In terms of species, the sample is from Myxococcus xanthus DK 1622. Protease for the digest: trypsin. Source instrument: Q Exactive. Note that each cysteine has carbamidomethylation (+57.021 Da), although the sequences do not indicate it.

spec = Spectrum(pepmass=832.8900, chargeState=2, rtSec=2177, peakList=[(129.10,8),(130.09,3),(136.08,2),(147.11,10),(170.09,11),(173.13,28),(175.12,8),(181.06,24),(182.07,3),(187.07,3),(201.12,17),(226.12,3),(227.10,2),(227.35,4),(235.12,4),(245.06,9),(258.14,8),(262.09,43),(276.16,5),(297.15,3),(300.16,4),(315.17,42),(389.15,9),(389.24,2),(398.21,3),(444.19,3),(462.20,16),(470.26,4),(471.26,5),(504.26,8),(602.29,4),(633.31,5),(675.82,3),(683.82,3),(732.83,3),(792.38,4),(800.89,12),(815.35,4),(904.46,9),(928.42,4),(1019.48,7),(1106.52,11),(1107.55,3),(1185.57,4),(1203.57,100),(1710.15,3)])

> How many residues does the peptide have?
15 residues long.

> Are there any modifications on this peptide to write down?
Yes. Modification list: oxidation on M4.

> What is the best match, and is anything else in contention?
TVNM[+15.9949]PSDATVEDIEK
Match confidence: 99%

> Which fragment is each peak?
y1-H2O 129.10; y1-NH3 130.09; y1 147.11; a2 173.13; internal-DA 187.07; b2 201.12; y2-H2O 258.14; internal-NM[+15.9949] 262.09; y2 276.16; b3-H2O 297.15; b3 315.17; y3 389.24; b4-CH4SO 398.21; b4-H2O 444.19; b4 462.20; y4 504.26; y11²⁺ 602.29; y5 633.31; y13²⁺ 732.83; prec-CH4SO²⁺ 800.89; y8 904.46; y10 1106.52; y11-H2O 1185.57; y11 1203.57

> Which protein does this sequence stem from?
Vitamin B12-dependent ribonucleotide reductase (MXAN_2925, Q1D887), residues 671 to 685.